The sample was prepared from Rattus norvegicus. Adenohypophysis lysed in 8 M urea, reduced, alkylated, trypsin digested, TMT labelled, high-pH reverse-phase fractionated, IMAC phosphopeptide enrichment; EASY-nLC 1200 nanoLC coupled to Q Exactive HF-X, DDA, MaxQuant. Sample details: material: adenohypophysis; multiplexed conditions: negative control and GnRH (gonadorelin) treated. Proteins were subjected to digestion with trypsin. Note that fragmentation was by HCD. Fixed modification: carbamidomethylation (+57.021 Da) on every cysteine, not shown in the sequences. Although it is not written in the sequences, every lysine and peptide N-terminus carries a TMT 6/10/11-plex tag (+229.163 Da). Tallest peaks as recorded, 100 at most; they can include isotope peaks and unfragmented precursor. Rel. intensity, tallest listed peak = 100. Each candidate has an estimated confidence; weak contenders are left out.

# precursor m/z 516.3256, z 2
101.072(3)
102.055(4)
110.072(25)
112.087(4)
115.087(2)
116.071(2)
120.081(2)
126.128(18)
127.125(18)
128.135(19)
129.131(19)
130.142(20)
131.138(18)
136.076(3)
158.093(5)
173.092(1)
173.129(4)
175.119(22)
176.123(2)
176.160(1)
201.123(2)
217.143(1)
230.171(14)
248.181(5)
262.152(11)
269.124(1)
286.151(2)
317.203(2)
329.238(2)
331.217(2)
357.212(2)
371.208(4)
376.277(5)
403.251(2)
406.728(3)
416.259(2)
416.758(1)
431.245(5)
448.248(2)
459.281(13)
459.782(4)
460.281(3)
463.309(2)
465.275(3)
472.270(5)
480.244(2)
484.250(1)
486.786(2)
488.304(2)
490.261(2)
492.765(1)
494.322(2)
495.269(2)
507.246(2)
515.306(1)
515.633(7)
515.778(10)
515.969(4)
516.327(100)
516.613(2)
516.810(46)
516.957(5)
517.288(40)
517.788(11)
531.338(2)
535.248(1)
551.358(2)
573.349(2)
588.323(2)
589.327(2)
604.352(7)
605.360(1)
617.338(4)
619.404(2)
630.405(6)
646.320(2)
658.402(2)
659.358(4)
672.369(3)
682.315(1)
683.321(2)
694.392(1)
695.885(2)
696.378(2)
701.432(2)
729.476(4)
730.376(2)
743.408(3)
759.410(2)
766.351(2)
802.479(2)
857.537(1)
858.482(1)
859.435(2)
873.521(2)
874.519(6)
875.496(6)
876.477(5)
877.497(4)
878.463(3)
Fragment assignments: precursor(2+) (516.327); y1 (175.119); reporter ion (130.142); reporter ion (129.131); reporter ion (128.135); reporter ion (131.138); reporter ion (126.128); reporter ion (127.125); intact tag (230.171); b4 (630.405); y1-NH3 (158.093); imm. R-NH3 (112.087); b5 (729.476); imm. Q (101.072); y2-NH3 (286.151); b1 (331.217); b3 (531.338); y6 (701.432); y1 isotope (176.123); b6 (857.537)
Assignment: TVTVVQR [highly likely, 95%]
Chemical formula: C42[13C]4H83N12[15N]O13; Precursor error: +2.8 ppm; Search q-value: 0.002; Protein: Pre-mRNA-splicing factor RBM22 (Rbm22, Q4V7D7); Order not shown by the fragments: V2-T3